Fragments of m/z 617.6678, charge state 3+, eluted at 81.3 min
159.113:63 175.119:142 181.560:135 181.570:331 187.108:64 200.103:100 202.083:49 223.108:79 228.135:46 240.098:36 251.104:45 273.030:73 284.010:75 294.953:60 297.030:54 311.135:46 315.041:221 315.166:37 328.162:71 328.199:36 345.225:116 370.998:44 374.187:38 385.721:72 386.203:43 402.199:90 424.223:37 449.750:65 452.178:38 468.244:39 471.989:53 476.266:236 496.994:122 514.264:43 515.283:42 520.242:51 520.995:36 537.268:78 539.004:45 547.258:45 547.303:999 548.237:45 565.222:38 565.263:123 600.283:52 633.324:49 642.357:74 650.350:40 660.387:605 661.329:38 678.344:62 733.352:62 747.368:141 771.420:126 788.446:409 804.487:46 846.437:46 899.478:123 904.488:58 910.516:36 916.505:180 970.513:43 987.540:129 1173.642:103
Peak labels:
y1 +R 175.119
y2 +K[+42.0106] 345.225
y3 +M 476.266
y4 +A 547.303
y5 +I 660.387
y6 +Q 788.446
y7 +Q 916.505
y8 +A 987.540
y10 +SV 1173.642
b2 +YS 251.104
b4 +SN 452.178
b5 +L 565.263
b6 +I 678.344
y2-NH3 328.199
y6-NH3 771.420
y7-NH3 899.478
y8-NH3 970.513
b5-NH3 548.237
b7-H2O 747.368
b8-H2O 846.437
a2 223.108
a5 537.268
a6 650.350
internal-SV-CO 159.113
internal-SV 187.108
internal-AQ 200.103
internal-SN 202.083
internal-NL 228.135
internal-SNL 315.166
internal-AQQ 328.162
internal-SVAQ 386.203
internal-SSNL 402.199
Interpretation: YSSNLISVAQQIAMK[+42.0106]R (99%)
Modifications: acetylation on K15
Formula: C80H135N23O25S
Monoisotopic mass: 1849.9720 Da
Error: +5.2 ppm
Share of listed intensity explained: 67%
Protein match: RuvB-like protein 2 (RVB2, Q12464)
Taxon: Saccharomyces cerevisiae
Measured neutral mass: 1849.982 Da

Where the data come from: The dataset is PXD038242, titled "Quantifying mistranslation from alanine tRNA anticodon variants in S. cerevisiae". The biological material was derived from Saccharomyces cerevisiae. Sample conditions: material: cells; medium: medium lacking leucine and uracil. Digestion was done with trypsin. Instrument used: Orbitrap Eclipse. Fragmentation used: HCD.